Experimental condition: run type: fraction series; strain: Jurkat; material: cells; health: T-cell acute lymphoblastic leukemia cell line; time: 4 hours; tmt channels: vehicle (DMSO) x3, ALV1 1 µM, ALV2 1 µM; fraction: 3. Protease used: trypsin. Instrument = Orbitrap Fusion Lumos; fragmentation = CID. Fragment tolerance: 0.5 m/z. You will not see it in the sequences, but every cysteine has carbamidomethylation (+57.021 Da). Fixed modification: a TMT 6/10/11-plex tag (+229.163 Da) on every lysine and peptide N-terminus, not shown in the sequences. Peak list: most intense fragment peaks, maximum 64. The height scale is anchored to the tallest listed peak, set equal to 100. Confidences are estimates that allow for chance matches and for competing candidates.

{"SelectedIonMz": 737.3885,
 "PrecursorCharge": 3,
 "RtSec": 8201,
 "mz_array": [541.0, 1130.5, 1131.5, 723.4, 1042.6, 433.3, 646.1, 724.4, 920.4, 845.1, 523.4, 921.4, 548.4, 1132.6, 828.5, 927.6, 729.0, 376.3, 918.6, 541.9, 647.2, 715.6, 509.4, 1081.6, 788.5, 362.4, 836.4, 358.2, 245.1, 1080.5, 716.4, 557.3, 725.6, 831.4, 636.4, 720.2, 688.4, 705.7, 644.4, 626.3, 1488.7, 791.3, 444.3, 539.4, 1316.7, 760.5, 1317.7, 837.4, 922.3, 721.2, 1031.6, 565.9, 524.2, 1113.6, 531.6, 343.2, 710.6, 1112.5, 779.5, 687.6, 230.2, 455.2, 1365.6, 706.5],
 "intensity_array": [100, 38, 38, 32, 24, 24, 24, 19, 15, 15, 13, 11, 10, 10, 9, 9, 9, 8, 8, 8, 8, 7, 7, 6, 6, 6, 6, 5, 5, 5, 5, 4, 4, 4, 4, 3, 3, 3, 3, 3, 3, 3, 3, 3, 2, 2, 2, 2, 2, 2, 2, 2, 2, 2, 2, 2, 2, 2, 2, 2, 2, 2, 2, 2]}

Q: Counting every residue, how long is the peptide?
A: It has 15 residues.

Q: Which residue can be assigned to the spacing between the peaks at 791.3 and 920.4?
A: The two peaks differ by 129.1; this matches glutamate (E), residue mass 129.0.

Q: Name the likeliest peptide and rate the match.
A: LM(ox)DGEEPLPM(ox)LPSYK
Confidence: 99%
Other contenders: none in contention

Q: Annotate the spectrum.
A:
y4^2+	362.4
y1	376.3
b7^2+	509.4
y2	539.4
y7^2+	541.0
y3	626.3
b4-H2O	644.4
y9^2+	646.1
y4	723.4
y4 isotope	724.4
b5	791.3
b6	920.4
b6 isotope	921.4
y7	1080.5
b8	1130.5